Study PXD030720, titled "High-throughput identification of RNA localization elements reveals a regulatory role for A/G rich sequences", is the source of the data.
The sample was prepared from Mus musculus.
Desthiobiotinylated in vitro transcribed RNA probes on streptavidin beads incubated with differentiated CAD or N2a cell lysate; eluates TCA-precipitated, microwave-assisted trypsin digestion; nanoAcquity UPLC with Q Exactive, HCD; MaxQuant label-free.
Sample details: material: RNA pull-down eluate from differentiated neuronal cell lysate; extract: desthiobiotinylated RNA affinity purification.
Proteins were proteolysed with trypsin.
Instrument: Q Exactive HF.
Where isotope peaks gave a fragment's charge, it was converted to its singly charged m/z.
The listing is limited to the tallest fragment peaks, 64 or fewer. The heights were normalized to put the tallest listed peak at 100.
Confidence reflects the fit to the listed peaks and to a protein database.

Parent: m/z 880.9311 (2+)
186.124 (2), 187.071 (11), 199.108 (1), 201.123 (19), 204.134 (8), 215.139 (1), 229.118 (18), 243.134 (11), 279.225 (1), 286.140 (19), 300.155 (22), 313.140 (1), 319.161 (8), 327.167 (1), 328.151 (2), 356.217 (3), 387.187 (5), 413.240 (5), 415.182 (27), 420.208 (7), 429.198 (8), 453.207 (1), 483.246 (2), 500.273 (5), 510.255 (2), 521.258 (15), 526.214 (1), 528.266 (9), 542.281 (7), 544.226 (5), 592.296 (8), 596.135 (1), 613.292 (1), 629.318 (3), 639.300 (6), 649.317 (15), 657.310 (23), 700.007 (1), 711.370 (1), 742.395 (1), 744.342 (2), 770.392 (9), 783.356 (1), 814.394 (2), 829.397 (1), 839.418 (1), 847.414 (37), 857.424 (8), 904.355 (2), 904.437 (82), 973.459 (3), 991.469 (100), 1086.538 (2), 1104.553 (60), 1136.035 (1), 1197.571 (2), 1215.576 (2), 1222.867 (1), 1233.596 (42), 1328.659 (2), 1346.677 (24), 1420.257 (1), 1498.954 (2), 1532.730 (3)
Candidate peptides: {"DLGELELSGPTGATTDGK": 0.99}
Elemental formula: C73H121N19O31 | Mass error: +0.0 ppm | Source protein: Translation machinery-associated protein 16 (Tma16, Q9CR02) | Residues: 182-199 | Taxon: Mus musculus | Neutral mass: 1759.848 Da
Fragment annotation: 991.47 y(11), 904.44 y(10), 1104.55 y(12), 1233.60 y(13), 847.41 y(9), 415.18 b(4), 1346.68 y(14), 657.31 b(6), 300.16 int LGE, 201.12 a(2), 286.14 b(3), 229.12 b(2), 649.32 y(7), 521.26 y(5), 243.13 int EL, 187.07 int GE, 528.27 b(5), 770.39 b(7), 204.13 y(2), 319.16 y(3), 592.30 y(6), 857.42 b(8), 429.20 int GELE, 420.21 y(4), 639.30 b(6)-H2O, 413.24 int LGEL, 500.27 a(5), 387.19 a(4), 356.22 int LEL, 973.46 y(11)-H2O, 1532.73 y(16), 629.32 a(6), 1215.58 y(13)-H2O, 1086.54 y(12)-H2O, 510.26 b(5)-H2O, 1328.66 y(14)-H2O, 186.12 y(2)-H2O, 327.17 int PTGA, 215.14 int EL-CO, 199.11 int PT, 742.40 a(7), 829.40 y(9)-H2O, 839.42 b(8)-H2O